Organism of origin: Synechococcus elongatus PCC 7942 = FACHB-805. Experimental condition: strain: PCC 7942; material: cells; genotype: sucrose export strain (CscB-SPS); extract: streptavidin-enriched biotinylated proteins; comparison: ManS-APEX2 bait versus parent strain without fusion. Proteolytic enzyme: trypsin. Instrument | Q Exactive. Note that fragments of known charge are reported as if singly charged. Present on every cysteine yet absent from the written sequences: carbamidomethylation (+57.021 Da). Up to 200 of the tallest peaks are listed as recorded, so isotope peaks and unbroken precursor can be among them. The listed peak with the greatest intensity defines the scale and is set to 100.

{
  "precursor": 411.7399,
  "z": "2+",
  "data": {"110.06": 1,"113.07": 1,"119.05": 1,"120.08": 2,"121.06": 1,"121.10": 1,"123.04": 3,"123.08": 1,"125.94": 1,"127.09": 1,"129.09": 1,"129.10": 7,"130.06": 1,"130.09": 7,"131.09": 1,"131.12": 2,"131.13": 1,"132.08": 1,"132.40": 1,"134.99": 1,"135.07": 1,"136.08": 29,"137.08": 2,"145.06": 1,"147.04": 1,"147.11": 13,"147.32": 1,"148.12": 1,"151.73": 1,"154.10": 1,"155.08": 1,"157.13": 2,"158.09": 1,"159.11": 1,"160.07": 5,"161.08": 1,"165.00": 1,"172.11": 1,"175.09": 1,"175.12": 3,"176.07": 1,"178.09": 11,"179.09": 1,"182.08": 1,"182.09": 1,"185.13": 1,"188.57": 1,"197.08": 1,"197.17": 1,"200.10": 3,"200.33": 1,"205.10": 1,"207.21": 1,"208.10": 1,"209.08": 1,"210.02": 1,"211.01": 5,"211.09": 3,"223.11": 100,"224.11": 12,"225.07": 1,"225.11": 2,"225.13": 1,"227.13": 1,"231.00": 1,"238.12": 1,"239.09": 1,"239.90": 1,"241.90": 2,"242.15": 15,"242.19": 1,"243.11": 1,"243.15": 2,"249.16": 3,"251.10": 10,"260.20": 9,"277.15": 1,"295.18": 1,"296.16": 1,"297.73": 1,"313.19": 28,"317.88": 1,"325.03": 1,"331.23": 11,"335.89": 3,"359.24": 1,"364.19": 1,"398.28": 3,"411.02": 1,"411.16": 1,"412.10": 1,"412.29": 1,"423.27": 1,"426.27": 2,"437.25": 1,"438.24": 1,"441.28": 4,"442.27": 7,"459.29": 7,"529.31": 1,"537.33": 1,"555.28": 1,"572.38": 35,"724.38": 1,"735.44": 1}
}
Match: SYLQAIK (prob. 0.99)
PTMs: none
Calculated mass: 821.4647 Da
Precursor mass error: +0.7 ppm
Intensity explained: 79%
Bond coverage: 6 of 6
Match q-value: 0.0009
Source protein: Photosystem I reaction center subunit III (psaF, P31083)
Protein positions: 101-107
Organism: Synechococcus sp.
Residues the ladder does not order: none
What each peak is:
223.11,a2
572.38,y5
136.08,imm(Y)
313.19,int. LQA
242.15,int. LQ
147.11,y1
224.11,a2 M+1
331.23,y3
251.10,b2
260.20,y2
130.09,y1-NH3
129.10,y1-H2O
442.27,y4-NH3
459.29,y4
441.28,y4-H2O
249.16,int. YL-CO
200.10,int. QA
157.13,int. AI-CO
426.27,int. LQAI
243.15,int. LQ M+1
137.08,imm(Y) M+1
735.44,y6
172.11,int. QA-CO
277.15,int. YL
242.19,y2-H2O
364.19,b3
148.12,y1 M+1
185.13,int. AI
131.09,y1-NH3 M+1